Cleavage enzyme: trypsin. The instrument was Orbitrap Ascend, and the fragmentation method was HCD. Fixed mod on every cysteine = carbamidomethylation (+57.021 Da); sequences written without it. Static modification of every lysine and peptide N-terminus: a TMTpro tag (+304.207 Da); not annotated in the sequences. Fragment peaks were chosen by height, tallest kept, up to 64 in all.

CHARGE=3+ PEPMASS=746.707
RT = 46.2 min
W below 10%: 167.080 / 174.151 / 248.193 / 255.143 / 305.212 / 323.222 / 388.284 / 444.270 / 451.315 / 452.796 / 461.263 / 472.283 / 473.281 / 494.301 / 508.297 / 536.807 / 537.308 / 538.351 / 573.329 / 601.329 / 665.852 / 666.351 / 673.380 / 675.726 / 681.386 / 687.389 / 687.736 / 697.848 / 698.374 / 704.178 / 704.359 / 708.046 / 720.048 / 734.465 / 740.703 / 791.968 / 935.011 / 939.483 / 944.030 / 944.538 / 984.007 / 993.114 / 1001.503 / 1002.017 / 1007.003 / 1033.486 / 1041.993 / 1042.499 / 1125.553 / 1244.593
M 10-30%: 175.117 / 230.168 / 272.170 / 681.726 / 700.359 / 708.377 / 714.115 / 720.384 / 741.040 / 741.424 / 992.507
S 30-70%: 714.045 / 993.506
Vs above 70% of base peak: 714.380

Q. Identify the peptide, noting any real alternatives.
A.
1) RGLGAGAGAGEES(+79.97)PATSLPR	0.99

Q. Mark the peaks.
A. 175.117 y1; 272.170 y2; 472.283 y4; 573.329 y5; 741.424 y7; 444.270 b7^2; 508.297 b9^2; 536.807 b10^2; 601.329 b11^2; 665.852 b12^2; 255.143 y2-NH3; 939.483 y9-H3PO4; 1125.553 y11-H3PO4; 700.359 b13-H3PO4^2; 714.045 p-H3PO4^3; 740.703 p-H2O^3; 305.212 whole tag; 537.308 b10^2 isotope; 666.351 b12^2 isotope; 714.380 p-H3PO4^3 isotope; 741.040 p-H2O^3 isotope

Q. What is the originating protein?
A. Membrane-associated progesterone receptor component 2 (PGRMC2, O15173, Homo sapiens), residues 78 to 97.